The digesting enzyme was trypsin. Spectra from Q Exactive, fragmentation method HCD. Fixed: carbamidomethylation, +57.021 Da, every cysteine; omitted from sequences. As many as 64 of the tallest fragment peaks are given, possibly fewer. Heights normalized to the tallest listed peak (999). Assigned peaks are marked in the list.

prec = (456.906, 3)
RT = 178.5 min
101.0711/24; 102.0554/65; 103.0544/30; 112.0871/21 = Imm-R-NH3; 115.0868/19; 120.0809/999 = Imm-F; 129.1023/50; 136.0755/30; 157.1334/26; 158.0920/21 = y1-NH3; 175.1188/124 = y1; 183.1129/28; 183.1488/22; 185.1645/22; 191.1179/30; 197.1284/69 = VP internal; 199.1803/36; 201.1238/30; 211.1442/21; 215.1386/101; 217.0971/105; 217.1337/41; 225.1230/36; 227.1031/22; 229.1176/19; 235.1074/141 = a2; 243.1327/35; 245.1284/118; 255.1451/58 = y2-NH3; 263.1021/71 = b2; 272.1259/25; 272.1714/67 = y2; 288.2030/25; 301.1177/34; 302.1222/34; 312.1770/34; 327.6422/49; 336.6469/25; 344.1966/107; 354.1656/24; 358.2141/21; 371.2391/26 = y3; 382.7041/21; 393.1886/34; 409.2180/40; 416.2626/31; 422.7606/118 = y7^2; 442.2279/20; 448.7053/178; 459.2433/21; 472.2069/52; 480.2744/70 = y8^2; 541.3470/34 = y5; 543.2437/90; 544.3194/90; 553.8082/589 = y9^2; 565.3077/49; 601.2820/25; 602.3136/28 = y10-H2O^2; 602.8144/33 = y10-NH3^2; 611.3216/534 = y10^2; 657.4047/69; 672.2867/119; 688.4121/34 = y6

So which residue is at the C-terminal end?
R = arginine.

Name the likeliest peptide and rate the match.
FDFDRFGLVPR - 99%
Further peaks fit a co-eluting peptide: LDGTDVLLQQLR (3+), giving b2 229.1176, y2 288.2030, y3 416.2626, y4 544.3194, b6 601.2820, y5 657.4047